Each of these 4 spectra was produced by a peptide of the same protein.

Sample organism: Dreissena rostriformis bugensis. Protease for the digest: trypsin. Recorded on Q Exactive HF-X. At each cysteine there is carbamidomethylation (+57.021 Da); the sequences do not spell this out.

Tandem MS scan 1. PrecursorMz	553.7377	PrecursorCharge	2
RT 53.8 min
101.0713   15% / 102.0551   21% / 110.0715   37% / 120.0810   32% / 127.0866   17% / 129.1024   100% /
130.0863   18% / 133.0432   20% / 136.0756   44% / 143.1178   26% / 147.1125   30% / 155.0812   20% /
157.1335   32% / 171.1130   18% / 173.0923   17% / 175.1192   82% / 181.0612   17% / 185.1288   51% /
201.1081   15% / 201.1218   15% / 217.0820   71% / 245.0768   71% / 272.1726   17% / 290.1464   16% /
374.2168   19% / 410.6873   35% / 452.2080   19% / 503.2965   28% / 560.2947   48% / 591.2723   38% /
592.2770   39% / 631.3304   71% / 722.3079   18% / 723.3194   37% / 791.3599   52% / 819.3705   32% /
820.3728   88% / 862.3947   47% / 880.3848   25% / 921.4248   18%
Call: DEACAWQAR
Reliability: 99%
Identified fragments:
175.1192 → y1 +R
374.2168 → y3 +QA
560.2947 → y4 +W
631.3304 → y5 +A
791.3599 → y6 +C
862.3947 → y7 +A
245.0768 → b2 +DE
217.0820 → a2
101.0713 → immonium Q
102.0551 → immonium E
133.0432 → immonium C(cam)

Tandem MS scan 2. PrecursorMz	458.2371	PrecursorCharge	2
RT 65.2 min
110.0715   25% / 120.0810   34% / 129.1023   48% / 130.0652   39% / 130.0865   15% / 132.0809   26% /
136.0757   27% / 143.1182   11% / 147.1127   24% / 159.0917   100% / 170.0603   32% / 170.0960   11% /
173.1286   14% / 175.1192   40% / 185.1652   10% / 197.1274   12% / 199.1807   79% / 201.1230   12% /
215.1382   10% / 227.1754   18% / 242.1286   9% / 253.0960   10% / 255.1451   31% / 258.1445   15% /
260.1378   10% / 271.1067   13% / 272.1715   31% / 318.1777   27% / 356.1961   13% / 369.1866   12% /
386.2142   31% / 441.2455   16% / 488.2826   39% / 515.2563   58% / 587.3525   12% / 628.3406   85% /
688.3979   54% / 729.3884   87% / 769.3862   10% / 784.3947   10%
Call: WTIENPR
Reliability: 99%
Identified fragments:
175.1192 → y1 +R
272.1715 → y2 +P
386.2142 → y3 +N
515.2563 → y4 +E
628.3406 → y5 +I
729.3884 → y6 +T
255.1451 → y2-NH3
369.1866 → y3-NH3
356.1961 → y6-H2O²⁺
260.1378 → a2
197.1274 → internal-TI-H2O
215.1382 → internal-TI
159.0917 → immonium W

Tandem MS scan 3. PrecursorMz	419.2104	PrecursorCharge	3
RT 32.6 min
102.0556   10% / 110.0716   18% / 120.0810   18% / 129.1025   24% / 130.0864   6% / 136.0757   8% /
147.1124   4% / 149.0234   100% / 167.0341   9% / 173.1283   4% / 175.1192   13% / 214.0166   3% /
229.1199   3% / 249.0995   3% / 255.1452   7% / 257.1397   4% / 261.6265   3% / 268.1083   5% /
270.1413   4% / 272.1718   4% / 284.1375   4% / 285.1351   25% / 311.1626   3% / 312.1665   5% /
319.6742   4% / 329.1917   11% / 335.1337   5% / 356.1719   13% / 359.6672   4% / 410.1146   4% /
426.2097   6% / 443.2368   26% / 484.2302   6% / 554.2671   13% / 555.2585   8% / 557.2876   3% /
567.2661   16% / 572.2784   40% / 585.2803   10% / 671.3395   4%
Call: FHAQTVENGPR
Reliability: 99%
Identified fragments:
175.1192 → y1 +R
272.1718 → y2 +P
329.1917 → y3 +G
443.2368 → y4 +N
572.2784 → y5 +E
285.1351 → b2 +FH
356.1719 → b3 +A
484.2302 → b4 +Q
585.2803 → b5 +T
255.1452 → y2-NH3
312.1665 → y3-NH3
426.2097 → y4-NH3
554.2671 → y5-H2O
567.2661 → b5-H2O
284.1375 → b5-H2O²⁺
257.1397 → a2
557.2876 → a5
229.1199 → internal-VE
102.0556 → immonium E
110.0716 → immonium H
120.0810 → immonium F

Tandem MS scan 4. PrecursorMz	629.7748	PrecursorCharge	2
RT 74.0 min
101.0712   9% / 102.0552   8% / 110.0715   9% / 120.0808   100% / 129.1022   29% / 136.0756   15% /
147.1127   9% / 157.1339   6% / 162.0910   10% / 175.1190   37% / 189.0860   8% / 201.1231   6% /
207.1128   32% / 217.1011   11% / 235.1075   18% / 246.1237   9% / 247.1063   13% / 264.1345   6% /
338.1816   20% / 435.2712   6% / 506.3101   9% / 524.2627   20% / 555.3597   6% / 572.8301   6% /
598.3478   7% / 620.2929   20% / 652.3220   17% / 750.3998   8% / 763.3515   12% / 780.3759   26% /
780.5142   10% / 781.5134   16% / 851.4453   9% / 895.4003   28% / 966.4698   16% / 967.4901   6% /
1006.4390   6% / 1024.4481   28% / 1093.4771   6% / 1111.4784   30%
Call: FSEDQQWYR
Reliability: 99%
Identified fragments:
175.1190 → y1 +R
338.1816 → y2 +Y
524.2627 → y3 +W
652.3220 → y4 +Q
780.3759 → y5 +Q
895.4003 → y6 +D
1024.4481 → y7 +E
1111.4784 → y8 +S
235.1075 → b2 +FS
763.3515 → y5-NH3
1006.4390 → y7-H2O
1093.4771 → y8-H2O
207.1128 → a2
101.0712 → immonium Q
102.0552 → immonium E
120.0808 → immonium F
136.0756 → immonium Y

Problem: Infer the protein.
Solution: Staphylococcal nuclease domain-containing protein 1 (DPMN_051193, A0A9D4CJC2, Dreissena polymorpha).

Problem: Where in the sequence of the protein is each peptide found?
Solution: DEACAWQAR (63-71), WTIENPR (174-180), FHAQTVENGPR (692-702), FSEDQQWYR (736-744).

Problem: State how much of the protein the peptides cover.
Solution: Sequence coverage: 36/907 residues, 4%.